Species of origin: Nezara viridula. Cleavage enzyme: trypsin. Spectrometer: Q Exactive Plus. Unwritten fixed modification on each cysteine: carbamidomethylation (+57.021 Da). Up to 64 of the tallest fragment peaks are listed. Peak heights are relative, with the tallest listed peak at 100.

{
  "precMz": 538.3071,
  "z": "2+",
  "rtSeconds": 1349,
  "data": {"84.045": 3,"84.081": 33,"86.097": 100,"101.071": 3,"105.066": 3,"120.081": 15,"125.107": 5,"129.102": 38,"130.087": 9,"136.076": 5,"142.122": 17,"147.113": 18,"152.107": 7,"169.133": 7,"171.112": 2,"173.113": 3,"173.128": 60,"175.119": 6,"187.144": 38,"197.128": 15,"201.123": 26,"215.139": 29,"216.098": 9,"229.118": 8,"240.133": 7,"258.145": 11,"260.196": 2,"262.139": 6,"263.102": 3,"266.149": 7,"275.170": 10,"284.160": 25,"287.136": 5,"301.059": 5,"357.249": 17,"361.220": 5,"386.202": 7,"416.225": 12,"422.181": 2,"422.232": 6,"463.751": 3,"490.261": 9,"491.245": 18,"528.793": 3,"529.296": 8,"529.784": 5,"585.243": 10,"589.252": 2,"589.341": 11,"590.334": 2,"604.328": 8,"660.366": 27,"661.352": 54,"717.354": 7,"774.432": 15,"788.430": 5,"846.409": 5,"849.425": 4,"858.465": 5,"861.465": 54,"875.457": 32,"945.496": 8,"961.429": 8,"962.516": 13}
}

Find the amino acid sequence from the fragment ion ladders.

The precursor at m/z 538.3071 with charge 2+ has a neutral mass of 1074.600 Da.

Take water plus a proton (19.018) as the start and read the y series from the C-terminus:
y1 147.113: +128.095 = K
y2 275.170: +128.057 = Q
y4 491.245: +216.075 = perhaps D + T, or E + S (order unknown)
y5 604.328: +113.083 = L/I
y6 661.352: +57.024 = G
y7 774.432: +113.080 = L/I
y8 861.465: +87.033 = S
y9 962.516: +101.051 = T
Remainder from the last y ion to MH+: 113.09 = L/I

The steps fix LTSLGL[gap 216.075]QK, where a mass stands for residues that they leave open. Leu and Ile weigh the same, so both are written L.

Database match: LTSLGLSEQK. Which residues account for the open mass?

The gap of 216.075 is SE, calculated 216.075.
Total: 1074.592 Da calculated, 1074.600 Da from the precursor.

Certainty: 90%
Assigned peaks:
mz,ion
86.097,immonium L/I
661.352,y6
861.465,y8
129.102,y1-H2O
187.144,a2
84.081,immonium K-NH3
215.139,b2
284.160,b3-H2O
491.245,y4
147.113,y1
197.128,b2-H2O
774.432,y7
962.516,y9
258.145,y2-NH3
275.170,y2
130.087,y1-NH3
604.328,y5
529.296,parent-H2O++
386.202,y3-H2O
422.232,y8-H2O++
529.784,parent-NH3++
101.071,immonium Q
84.045,immonium E-H2O
171.112,internal LG
Further peaks fit a co-eluting peptide: SISQAVESVR, 2+, precursor 538.29. Ions: y1 175.119, b2 201.123, y3 361.220, y4 490.261, y6 660.366, y8 875.457